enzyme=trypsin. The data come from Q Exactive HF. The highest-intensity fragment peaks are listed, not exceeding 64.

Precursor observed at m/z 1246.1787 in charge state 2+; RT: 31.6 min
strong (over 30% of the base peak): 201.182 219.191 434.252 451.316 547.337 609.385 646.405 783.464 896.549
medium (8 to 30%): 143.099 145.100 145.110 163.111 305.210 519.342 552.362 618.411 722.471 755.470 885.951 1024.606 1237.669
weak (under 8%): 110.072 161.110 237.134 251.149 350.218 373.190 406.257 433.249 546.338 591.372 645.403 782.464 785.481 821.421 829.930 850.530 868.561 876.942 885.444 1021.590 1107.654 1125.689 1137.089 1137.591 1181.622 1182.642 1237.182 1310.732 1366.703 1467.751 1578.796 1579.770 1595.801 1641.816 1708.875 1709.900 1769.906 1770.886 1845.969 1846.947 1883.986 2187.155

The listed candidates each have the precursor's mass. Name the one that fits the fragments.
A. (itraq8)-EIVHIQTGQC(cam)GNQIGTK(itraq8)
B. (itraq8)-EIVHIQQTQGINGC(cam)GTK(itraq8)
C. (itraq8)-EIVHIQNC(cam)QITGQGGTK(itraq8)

Answer A: (itraq8)-EIVHIQTGQC(cam)GNQIGTK(itraq8).

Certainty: very strong, 99%
Marked peaks:
mz,ion
110.07,immonium H
237.13,int VH
251.15,int HI
305.21,cleaved tag
350.22,int IVH
406.26,a1+
434.25,b1+
451.32,y1+
519.34,a2+
547.34,b2+
552.36,y2+
591.37,y3-H2O+
609.39,y3+
618.41,a3+
646.41,b3+
722.47,y4+
755.47,a4+
783.46,b4+
821.42,b12++
850.53,y5+
876.94,b13-NH3++
885.44,b13++
885.95,b13++ isotope
896.55,b5+
1021.59,y7+
1024.61,b6+
1107.65,b7-H2O+
1181.62,y8+
1237.18,parent-H2O++
1237.67,parent-NH3++
1310.73,b9+
1366.70,y10+
1467.75,y11+
1578.80,y12-NH3+
1595.80,y12+
1641.82,b12+
1708.88,y13+
1769.91,b13+
1845.97,y14+